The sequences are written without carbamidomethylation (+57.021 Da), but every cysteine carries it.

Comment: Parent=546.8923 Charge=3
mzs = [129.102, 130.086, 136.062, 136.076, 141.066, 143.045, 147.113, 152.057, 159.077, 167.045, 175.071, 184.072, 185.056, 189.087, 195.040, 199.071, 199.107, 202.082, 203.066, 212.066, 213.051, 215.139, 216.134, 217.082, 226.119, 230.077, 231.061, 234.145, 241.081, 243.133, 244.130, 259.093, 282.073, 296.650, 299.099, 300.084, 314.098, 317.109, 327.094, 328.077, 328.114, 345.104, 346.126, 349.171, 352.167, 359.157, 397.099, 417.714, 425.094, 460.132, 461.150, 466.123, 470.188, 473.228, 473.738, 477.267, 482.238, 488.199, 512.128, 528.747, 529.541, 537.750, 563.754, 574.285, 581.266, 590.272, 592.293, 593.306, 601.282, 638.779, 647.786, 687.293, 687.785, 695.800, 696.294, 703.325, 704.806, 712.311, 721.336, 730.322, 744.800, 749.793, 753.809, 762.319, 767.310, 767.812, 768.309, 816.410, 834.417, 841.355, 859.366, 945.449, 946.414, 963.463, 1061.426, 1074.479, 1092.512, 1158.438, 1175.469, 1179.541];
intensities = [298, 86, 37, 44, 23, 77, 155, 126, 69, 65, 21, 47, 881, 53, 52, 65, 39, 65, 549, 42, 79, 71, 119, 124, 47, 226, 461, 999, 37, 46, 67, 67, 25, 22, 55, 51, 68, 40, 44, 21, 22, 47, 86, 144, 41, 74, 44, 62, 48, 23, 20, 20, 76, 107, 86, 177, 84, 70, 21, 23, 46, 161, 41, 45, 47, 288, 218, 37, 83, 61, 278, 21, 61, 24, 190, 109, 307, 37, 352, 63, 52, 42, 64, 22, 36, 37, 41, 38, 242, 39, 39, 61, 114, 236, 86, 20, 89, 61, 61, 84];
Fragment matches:
147.113  y_1 +K
234.145  y_2 +S
349.171  y_3 +D
477.267  y_4 +K
592.293  y_5 +D
296.650  y_5^2+
721.336  y_6 +E
834.417  y_7 +L
417.714  y_7^2+
963.463  y_8 +E
482.238  y_8^2+
1092.512  y_9 +E
1179.541  y_10 +S
590.272  y_10^2+
647.786  y_11^2+ +D
704.806  y_12^2+ +N
762.319  y_13^2+ +D
231.061  b_2 +DD
345.104  b_3 +N
460.132  b_4 +D
129.102  y_1-H2O
130.086  y_1-NH3
216.134  y_2-H2O
574.285  y_5-H2O
703.325  y_6-H2O
352.167  y_6-H2O^2+
816.410  y_7-H2O
945.449  y_8-H2O
473.228  y_8-H2O^2+
537.750  y_9-H2O^2+
581.266  y_10-H2O^2+
638.779  y_11-H2O^2+
695.800  y_12-H2O^2+
696.294  y_12-NH3^2+
753.809  y_13-NH3^2+
213.051  b_2-H2O
327.094  b_3-H2O
328.077  b_3-NH3
203.066  a_2
317.109  a_3
189.087  int. SE-CO
199.071  int. SE-H2O
202.082  int. DN-CO
215.139  int. EL-CO
217.082  int. SE
230.077  int. DN
241.081  int. EE-H2O
243.133  int. EL
244.130  int. DK
259.093  int. EE
328.114  int. SEE-H2O
346.126  int. SEE
359.157  int. DKD
461.150  int. DSEE
488.199  int. EDKD
Likeliest peptide: DDNDSEELEDKDSK
Probability: 99%
PTMs: none | Molecular formula: C63H99N17O34 | Precursor error: +0.6 ppm | Explained intensity: 71% | Organism: Homo sapiens | Neutral mass: 1637.655 Da | Order not fixed by the main ion series: none

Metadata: Species sampled: Homo sapiens. Sample details: material: peripheral blood mononuclear cell nuclear extract; treatment: none (nuclear proteome); extract: nuclear extract, FASP digest; method: label-free, SAX fractionation; fraction: SAX pH 3. Note that fragmentation was by HCD.